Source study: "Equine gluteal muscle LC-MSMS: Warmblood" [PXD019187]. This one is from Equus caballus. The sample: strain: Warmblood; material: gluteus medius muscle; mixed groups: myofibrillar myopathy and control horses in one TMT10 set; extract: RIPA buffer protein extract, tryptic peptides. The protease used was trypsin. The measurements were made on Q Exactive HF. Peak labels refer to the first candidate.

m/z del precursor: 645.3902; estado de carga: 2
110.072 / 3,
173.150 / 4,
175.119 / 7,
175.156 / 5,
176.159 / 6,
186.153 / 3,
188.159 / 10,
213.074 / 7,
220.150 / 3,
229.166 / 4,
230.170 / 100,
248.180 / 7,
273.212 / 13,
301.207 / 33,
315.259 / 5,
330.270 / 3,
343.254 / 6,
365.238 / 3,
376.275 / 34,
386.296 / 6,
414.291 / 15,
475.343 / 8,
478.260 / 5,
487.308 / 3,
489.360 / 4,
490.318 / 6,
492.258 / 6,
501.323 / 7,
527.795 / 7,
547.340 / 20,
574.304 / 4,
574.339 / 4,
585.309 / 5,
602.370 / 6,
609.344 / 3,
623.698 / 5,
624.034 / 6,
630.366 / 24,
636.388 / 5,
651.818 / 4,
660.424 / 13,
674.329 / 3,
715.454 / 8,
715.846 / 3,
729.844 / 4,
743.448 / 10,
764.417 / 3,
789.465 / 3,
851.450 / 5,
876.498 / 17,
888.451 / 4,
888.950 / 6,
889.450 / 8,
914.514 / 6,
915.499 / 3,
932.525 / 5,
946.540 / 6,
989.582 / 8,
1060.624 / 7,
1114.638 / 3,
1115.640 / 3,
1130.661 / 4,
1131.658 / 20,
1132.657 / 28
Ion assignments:
- 376.28: y(1)+
- 490.32: y(2)+
- 547.34: y(3)+
- 660.42: y(4)+
- 789.47: y(5)+
- 876.50: y(6)+
- 989.58: y(7)+
- 301.21: b(1)+
- 414.29: b(2)+
- 501.32: b(3)+
- 630.37: b(4)+
- 743.45: b(5)+
- 914.51: b(7)+
- 273.21: a(1)+
- 386.30: a(2)+
- 602.37: a(4)+
- 636.39: precursor-H2O++
- 230.17: whole tag
Candidate peptides:
#1 [TMT6plex]-AISEIGNK[TMT6plex] 0.99
Modifications: a TMT 6/10/11-plex tag on the N-terminus and a TMT 6/10/11-plex tag on K8 | Chemical formula: C51[13C]8H102N12[15N]2O17 | Calculated monoisotopic mass: 1288.7756 Da | Precursor mass error: -7.6 ppm | Matched intensity: 55% | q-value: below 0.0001 | Taxon: Equus caballus | Neutral mass: 1288.766 Da | Order not fixed by the main ion series: none
Probably co-isolated: [TMT6plex]-ISGSPEIK[TMT6plex]/2 at m/z 644.89, with b(3)+ 487.31, y(2)+ 489.36, b(4)+ 574.34, y(4)+ 715.45, y(7)+ 946.54